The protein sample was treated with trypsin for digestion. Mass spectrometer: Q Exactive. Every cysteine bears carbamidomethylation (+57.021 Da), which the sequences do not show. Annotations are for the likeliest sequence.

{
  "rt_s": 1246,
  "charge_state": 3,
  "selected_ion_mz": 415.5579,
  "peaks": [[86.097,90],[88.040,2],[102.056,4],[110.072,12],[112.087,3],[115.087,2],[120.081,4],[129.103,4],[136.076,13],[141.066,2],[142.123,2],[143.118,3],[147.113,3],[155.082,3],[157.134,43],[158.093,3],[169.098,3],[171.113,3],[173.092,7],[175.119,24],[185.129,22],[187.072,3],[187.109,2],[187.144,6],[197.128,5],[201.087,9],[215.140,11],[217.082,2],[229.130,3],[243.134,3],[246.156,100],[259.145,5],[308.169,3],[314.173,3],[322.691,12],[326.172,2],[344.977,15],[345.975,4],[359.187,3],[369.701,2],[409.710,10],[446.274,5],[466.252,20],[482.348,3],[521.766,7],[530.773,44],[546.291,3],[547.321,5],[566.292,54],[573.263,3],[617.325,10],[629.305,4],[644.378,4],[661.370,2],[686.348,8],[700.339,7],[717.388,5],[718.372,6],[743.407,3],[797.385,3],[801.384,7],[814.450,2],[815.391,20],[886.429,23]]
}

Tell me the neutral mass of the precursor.
That works out to 1243.652 Da: (m/z − 1.00728) × 3.

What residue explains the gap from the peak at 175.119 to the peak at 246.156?
Difference 71.037, in line with alanine (A) (residue mass 71.037).

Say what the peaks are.
175.119 = y1, 246.156 = y2, 259.145 = y4++, 359.187 = y6++, 409.710 = y7++, 466.252 = y8++, 530.773 = y9++, 566.292 = y10++, 185.129 = b2, 314.173 = b3, 158.093 = y1-NH3, 229.130 = y2-NH3, 629.305 = y5-NH3, 700.339 = y6-NH3, 801.384 = y7-NH3, 521.766 = y9-H2O++, 157.134 = a2, 155.082 = internal TA-H2O, 173.092 = internal TA, 187.072 = internal DA, 187.144 = internal LT-CO, 197.128 = internal LT-H2O, 201.087 = internal AE, 215.140 = internal LT, 243.134 = internal EL, 86.097 = immonium L/I, 88.040 = immonium D, 102.056 = immonium E, 112.087 = immonium R-NH3

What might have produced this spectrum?
LAELTAERDAR, firm, 99%

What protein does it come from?
Phenylalanine--tRNA ligase alpha subunit (pheS, Q0RFA3), residues 93 to 103.

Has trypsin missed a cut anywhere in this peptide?
After R8; 1 in total.

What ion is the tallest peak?
You are looking at y2 at m/z 246.156, which corresponds to the last 2 residues (AR), charge 1+.

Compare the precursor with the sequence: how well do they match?
Referenced to the computed m/z of 415.5580, the error is -0.2 ppm.